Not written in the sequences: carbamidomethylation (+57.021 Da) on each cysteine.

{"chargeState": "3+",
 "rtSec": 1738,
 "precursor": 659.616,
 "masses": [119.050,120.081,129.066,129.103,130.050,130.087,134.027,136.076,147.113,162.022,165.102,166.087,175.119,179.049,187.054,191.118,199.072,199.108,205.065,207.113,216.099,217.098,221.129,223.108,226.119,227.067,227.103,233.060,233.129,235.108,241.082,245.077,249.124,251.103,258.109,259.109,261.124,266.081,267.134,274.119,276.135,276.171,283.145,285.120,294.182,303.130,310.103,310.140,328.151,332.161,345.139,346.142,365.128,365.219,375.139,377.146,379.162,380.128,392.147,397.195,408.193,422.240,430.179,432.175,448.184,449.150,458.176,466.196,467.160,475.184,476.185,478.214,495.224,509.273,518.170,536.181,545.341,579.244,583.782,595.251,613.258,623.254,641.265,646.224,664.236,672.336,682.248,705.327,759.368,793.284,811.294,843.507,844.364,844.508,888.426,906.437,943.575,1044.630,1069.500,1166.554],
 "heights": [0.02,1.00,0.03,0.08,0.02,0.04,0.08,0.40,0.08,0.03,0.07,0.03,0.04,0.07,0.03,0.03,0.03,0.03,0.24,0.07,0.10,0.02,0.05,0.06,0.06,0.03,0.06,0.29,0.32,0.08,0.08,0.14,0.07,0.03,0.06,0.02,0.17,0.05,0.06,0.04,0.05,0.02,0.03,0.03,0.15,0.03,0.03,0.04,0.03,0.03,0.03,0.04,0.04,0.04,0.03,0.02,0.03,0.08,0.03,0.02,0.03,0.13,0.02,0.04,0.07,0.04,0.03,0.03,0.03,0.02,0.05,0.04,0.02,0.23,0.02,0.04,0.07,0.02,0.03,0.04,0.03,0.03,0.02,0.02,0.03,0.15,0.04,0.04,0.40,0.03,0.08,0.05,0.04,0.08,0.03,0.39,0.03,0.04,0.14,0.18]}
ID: no peptide assigned
Neutral mass: 1975.826 Da

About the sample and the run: Organism of origin: Homo sapiens. Sample details: material: sputum. The enzyme used for digestion was trypsin. MS instrument: Q Exactive HF.